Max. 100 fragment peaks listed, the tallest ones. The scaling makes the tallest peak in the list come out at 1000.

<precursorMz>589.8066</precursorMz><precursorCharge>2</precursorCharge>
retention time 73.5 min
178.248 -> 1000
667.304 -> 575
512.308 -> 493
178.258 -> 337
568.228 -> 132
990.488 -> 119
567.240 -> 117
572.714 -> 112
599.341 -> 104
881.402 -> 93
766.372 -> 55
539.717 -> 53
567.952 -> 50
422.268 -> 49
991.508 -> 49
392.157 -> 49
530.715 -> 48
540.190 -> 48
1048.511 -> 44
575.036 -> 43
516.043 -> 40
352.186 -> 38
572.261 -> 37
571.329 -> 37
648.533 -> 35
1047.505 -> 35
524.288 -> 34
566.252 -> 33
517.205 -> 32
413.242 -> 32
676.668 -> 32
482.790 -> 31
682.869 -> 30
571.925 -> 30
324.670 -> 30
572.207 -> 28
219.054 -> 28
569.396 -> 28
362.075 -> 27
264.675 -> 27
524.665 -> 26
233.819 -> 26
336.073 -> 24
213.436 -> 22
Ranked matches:
- ALLDVSNNYGI	99%
Formula: C52H83N13O18
Calculated mass: 1177.5979 Da
Precursor error: +0.6 ppm
Share of listed intensity explained: 38%
Backbone bonds with an ion: 7 of 10
Precursor neutral mass: 1177.599 Da
Fragment assignments:
y3: 352.186
internal-NNY: 392.157
b4: 413.242
b5: 512.308
b6: 599.341
y6: 667.304
y7: 766.372
y8: 881.402
b9: 990.488
b10: 1047.505
b10+i: 1048.511

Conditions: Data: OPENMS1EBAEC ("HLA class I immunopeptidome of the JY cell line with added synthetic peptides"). The sample was taken from Homo sapiens. Recorded for this sample: strain: JY cell line. The peptides were measured without protease digestion. MS/MS fragmentation: CID.